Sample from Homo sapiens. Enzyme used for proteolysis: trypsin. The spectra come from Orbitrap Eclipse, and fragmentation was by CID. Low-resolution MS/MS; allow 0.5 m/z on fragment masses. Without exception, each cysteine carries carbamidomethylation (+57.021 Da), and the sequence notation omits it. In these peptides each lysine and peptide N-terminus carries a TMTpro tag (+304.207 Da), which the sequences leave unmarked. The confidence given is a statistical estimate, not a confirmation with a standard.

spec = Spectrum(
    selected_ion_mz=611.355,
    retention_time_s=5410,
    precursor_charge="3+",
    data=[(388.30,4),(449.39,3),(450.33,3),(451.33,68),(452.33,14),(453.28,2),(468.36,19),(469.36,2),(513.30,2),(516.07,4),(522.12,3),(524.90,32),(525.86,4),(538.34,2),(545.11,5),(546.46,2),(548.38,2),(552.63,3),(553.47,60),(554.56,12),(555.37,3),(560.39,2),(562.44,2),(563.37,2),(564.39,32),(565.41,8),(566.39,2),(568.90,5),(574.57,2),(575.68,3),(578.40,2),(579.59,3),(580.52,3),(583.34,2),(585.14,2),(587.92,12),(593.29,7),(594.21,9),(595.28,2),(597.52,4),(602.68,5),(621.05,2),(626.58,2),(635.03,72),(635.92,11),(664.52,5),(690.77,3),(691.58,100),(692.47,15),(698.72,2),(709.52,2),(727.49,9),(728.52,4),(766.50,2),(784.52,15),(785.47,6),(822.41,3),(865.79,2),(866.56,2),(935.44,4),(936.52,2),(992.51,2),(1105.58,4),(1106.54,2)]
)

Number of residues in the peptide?
Length: 10 residues.

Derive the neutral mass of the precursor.
1831.043 Da, found by subtracting 1.00728 from the m/z and multiplying the difference by 3.

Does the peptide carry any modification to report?
No.

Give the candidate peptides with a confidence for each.
1) CVEEILGYLK [very strong, 99%]

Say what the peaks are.
691.58 b9(2+)
635.03 y8(2+) or b8(2+)
451.33 y1
553.47 b7(2+)
564.39 y2
524.90 b6(2+)
468.36 b5(2+)
784.52 y4
452.33 y1 iso1
727.49 y3
565.41 y2 iso1
785.47 y4 iso1
935.44 b5
1105.58 b7
728.52 y3 iso1
449.39 y5(2+)
822.41 b4
766.50 y4-H2O
936.52 b5 iso1
1106.54 b7 iso1